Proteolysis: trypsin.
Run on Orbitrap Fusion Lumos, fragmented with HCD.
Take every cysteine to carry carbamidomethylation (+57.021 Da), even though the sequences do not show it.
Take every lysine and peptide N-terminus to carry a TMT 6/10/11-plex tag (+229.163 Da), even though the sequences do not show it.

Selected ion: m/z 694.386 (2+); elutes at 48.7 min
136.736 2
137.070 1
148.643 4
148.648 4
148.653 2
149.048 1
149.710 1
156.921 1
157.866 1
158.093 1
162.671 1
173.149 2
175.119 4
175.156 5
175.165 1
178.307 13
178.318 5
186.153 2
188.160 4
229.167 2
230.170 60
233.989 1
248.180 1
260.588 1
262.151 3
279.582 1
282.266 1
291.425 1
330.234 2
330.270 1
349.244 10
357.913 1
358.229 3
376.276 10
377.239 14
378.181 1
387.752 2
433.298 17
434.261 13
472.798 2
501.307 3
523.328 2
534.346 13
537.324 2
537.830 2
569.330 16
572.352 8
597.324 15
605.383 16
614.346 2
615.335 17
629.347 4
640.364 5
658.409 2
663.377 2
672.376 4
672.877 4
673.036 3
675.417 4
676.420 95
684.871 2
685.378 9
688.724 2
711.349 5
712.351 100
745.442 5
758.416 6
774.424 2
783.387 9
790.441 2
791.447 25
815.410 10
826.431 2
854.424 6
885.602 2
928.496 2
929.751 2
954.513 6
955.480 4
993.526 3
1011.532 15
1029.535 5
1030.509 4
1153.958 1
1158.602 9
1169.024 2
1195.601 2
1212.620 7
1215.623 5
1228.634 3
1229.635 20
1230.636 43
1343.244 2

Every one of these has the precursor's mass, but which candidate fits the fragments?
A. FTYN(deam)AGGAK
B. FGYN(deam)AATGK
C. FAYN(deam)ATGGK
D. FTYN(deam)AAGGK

B, namely FGYN(deam)AATGK. Matched fragment ions of the b and y series: 3 for A, 15 for B, 5 for C and 5 for D.

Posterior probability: 0.99
Assigned peaks:
* 230.170 = intact tag
* 349.244 = a(1)
* 376.276 = y(1)
* 377.239 = b(1)
* 433.298 = y(2)
* 434.261 = b(2)
* 534.346 = y(3)
* 569.330 = a(3)
* 597.324 = b(3)
* 605.383 = y(4)
* 658.409 = y(5)-H2O
* 676.420 = y(5)
* 685.378 = parent-H2O++
* 712.351 = b(4)
* 774.424 = y(6)-NH3
* 783.387 = b(5)
* 791.447 = y(6)
* 826.431 = a(6)
* 854.424 = b(6)
* 954.513 = y(7)
* 955.480 = b(7)
* 993.526 = y(8)-H2O
* 1011.532 = y(8)